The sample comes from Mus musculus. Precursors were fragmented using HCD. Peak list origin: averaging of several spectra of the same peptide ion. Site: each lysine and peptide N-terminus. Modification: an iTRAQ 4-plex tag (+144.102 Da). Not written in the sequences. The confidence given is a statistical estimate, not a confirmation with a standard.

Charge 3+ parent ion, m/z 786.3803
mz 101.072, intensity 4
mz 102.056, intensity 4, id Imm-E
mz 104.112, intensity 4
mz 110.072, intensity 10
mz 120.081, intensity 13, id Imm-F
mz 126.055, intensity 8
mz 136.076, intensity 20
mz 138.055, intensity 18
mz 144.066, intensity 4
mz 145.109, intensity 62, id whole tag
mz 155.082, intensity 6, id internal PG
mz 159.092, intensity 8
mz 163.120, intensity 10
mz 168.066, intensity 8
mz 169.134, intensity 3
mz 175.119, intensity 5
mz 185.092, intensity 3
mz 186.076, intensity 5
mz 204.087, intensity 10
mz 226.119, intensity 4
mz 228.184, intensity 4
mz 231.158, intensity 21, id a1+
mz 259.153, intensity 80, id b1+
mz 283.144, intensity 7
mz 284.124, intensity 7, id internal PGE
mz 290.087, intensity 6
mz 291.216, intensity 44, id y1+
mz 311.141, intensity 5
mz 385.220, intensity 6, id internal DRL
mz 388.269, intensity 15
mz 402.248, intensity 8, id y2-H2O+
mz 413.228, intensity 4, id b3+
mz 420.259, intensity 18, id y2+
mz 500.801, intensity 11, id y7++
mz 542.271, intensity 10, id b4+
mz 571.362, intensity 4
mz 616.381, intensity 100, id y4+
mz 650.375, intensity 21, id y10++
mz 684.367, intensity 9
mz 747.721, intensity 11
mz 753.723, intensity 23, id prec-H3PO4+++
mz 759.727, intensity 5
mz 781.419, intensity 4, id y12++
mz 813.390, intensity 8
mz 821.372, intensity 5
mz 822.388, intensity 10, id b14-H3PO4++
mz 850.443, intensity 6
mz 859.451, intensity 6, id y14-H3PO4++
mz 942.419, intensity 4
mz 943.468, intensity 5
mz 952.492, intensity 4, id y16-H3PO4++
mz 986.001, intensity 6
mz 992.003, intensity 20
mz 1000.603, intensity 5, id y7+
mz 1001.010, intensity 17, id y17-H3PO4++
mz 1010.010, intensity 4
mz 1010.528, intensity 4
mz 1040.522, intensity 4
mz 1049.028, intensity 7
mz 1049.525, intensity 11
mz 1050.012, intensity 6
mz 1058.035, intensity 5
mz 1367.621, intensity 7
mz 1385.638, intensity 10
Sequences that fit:
#1 NPGESS(ph)FDLADRLDPVEK: tentative, 50%
#2 NPGES(ph)SFDLADRLDPVEK: tentative, 50%
The peaks do not settle the modification site.
Protein match: Extracellular superoxide dismutase [Cu-Zn] (Sod3, O09164)